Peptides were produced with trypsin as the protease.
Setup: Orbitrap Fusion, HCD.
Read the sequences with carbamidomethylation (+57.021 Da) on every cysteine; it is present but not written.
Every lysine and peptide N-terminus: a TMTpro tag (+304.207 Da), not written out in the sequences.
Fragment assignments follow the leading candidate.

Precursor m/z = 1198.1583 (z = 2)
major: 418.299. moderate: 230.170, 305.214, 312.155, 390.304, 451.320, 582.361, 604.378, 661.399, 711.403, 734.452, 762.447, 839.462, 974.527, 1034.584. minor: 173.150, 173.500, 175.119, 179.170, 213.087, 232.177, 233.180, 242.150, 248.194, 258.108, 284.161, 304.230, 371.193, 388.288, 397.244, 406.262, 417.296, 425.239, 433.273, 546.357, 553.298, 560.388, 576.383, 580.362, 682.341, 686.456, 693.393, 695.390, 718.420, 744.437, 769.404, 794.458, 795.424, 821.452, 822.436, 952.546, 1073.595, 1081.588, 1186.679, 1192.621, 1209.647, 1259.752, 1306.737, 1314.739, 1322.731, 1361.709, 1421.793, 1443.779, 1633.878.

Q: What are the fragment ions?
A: 213.087 [internal PD]; 242.150 [internal IQ]; 258.108 [internal QE]; 305.214 [cleaved tag]; 312.155 [internal PDV]; 371.193 [internal IQE]; 390.304 [a1]; 418.299 [b1]; 425.239 [internal PDVI]; 451.320 [y1]; 553.298 [internal PDVIQ]; 576.383 [a2]; 582.361 [y2]; 604.378 [b2]; 661.399 [b3]; 682.341 [internal PDVIQE]; 693.393 [y3-H2O]; 711.403 [y3]; 734.452 [a4]; 744.437 [b4-H2O]; 762.447 [b4]; 821.452 [y4-H2O]; 822.436 [y4-NH3]; 839.462 [y4]; 952.546 [y5]; 974.527 [b6]; 1073.595 [b7]; 1081.588 [y6]; 1186.679 [b8]; 1192.621 [y7-NH3]; 1209.647 [y7]; 1314.739 [b9]; 1322.731 [y8]; 1421.793 [y9]; 1443.779 [b10]; 1633.878 [y11]

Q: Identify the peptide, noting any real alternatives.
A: LWGTPDVIQEIQEMK (secure)

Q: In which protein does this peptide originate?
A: Solute carrier family 2, facilitated glucose transporter member 3 (Slc2a3, Q07647), residues 229 to 243.

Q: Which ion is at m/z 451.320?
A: m/z 451.320 = y1; the last residue (K), charge 1+.

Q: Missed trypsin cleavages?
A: Missed cleavages: none.

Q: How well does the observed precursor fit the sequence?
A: With a calculated m/z of 1198.1630, the error comes to -3.9 ppm.